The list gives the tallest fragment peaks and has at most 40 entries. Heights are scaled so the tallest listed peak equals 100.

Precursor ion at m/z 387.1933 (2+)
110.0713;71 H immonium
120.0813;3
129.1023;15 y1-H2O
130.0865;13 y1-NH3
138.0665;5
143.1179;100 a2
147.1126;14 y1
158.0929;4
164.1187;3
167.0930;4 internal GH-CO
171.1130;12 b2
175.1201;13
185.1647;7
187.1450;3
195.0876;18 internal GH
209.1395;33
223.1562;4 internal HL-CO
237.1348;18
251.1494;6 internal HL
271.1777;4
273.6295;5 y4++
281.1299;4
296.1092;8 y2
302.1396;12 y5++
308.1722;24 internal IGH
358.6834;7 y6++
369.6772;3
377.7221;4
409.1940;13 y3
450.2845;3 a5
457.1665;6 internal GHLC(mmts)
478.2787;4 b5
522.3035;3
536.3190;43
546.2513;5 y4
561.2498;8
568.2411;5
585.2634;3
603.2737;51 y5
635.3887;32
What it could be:
1. GIGHLC(mmts)K: 0.99
Elemental formula: C32H56N10O8S2; Backbone bonds with an ion: 6 of 6; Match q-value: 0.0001; From protein: L-serine dehydratase/L-threonine deaminase (Sds, P09367); Neutral mass: 772.372 Da; Stretches of unproven order: none

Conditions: Species: Rattus norvegicus. Sample conditions: strain: BXH6 recombinant inbred; material: liver; genotype: wild type. Digestion protease: trypsin. Recorded with HCD fragmentation (instrument: Orbitrap Exploris 480).